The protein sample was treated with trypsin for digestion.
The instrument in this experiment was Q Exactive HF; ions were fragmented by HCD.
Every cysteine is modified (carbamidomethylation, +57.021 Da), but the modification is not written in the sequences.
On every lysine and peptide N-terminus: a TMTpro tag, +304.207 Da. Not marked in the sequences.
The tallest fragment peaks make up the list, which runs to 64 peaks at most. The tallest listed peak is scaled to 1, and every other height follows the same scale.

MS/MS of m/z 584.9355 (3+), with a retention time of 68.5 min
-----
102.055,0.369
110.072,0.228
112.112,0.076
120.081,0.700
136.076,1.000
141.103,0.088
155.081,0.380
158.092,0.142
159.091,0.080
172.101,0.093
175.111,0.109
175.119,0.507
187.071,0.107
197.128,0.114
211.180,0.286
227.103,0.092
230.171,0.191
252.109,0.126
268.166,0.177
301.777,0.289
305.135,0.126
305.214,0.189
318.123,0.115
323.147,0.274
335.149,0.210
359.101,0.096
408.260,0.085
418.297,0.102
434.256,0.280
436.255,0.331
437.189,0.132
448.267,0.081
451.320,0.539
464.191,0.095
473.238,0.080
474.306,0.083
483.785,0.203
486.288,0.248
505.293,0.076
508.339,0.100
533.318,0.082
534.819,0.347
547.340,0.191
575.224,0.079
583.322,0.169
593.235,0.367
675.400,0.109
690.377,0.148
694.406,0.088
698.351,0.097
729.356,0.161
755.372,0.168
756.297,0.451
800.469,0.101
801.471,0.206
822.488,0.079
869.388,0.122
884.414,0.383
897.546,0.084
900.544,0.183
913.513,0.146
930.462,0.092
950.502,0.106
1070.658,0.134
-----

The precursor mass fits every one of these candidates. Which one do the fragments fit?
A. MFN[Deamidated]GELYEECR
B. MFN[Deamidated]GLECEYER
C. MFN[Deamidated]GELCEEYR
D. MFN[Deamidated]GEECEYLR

The answer is A. The b and y ions that match come to 11 for A, 6 for B, 8 for C and 7 for D.

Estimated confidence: firm, 99%
Fragment annotation: 102.055 = immonium E, 120.081 = immonium F, 136.076 = immonium Y, 158.092 = y1-NH3+, 175.119 = y1+, 305.214 = cleaved tag, 318.123 = y2-NH3+, 335.149 = y2+, 408.260 = a1+, 436.255 = b1+, 464.191 = y3+, 575.224 = y4-H2O+, 583.322 = b2+, 593.235 = y4+, 698.351 = b3+, 755.372 = b4+, 756.297 = y5+, 869.388 = y6+, 884.414 = b5+